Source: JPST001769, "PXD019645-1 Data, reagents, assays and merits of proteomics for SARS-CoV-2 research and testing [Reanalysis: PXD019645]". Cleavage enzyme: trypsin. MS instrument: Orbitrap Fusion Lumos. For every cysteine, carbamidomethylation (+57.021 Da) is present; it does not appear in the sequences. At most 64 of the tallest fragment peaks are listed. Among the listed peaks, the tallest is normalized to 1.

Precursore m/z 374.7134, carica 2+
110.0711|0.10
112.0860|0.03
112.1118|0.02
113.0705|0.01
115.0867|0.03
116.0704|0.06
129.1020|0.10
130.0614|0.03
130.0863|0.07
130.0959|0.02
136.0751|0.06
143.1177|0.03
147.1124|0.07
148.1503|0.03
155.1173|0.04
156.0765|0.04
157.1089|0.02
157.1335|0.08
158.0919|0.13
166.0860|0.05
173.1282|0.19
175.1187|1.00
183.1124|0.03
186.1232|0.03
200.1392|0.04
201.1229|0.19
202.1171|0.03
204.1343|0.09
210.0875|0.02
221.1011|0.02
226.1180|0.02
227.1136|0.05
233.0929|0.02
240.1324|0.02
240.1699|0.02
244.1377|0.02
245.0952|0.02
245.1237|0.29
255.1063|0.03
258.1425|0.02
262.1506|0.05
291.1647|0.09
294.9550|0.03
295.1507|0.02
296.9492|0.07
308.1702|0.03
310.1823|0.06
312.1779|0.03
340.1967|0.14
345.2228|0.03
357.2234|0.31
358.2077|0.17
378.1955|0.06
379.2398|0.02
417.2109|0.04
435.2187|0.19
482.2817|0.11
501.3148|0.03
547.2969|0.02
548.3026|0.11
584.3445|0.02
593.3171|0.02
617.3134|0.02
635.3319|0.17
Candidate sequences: {"LSLGSSGK": "very high"}
Modifications: none; Theoretical neutral mass: 747.4127 Da; Error: -0.6 ppm; Bonds covered: 7 of 7; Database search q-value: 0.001; Neutral mass: 747.412 Da; Order taken from the database: none
Fragment annotation: y1 +K (147.1124) | y2 +G (204.1343) | y3 +S (291.1647) | y4 +S (378.1955) | y5 +G (435.2187) | y6 +L (548.3026) | y7 +S (635.3319) | b2 +LS (201.1229) | y1-H2O (129.1020) | y1-NH3 (130.0863) | y2-H2O (186.1232) | y5-H2O (417.2109) | b2-H2O (183.1124) | a2 (173.1282) | int SLG-H2O (240.1324) | int SLG (258.1425)